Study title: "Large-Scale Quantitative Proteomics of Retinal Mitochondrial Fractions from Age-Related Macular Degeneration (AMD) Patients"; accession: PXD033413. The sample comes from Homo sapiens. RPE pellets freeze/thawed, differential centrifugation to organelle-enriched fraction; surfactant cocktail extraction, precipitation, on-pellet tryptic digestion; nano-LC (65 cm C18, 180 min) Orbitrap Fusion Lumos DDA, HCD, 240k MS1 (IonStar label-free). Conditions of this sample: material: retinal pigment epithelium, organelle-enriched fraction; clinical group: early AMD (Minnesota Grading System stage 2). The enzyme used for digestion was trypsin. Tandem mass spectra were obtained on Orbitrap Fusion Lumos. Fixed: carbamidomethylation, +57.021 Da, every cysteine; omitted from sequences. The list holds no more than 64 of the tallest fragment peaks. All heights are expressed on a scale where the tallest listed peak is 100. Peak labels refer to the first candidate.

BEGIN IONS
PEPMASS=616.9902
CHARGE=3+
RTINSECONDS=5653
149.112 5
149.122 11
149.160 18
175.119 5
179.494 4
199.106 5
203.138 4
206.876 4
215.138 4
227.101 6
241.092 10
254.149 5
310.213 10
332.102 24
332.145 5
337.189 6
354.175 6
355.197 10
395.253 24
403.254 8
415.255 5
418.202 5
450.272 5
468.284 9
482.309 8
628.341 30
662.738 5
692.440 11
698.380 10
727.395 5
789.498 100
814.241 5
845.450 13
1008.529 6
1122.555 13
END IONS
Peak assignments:
  175.119 y1
  310.213 int. VPI
  354.175 b3-NH3
  355.197 y6-H2O(2+)
  418.202 y3
  628.341 y5
  698.380 b6
  727.395 y6
  845.450 b7
  1008.529 b8
  1122.555 b9
Likeliest peptide: VRDVLDFYNVPIQDR [confident, 99%]
Molecular formula: C83H129N23O25; Monoisotopic mass: 1847.9530 Da; Precursor mass error: -2.3 ppm; Share of listed intensity explained: 28%; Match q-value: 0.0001; Organism: Homo sapiens
Looks chimeric with: GNCLPPLPLPR, 2+, precursor 617.34. Ions: b3 332.102, y4 482.309, y6 692.440, y7 789.498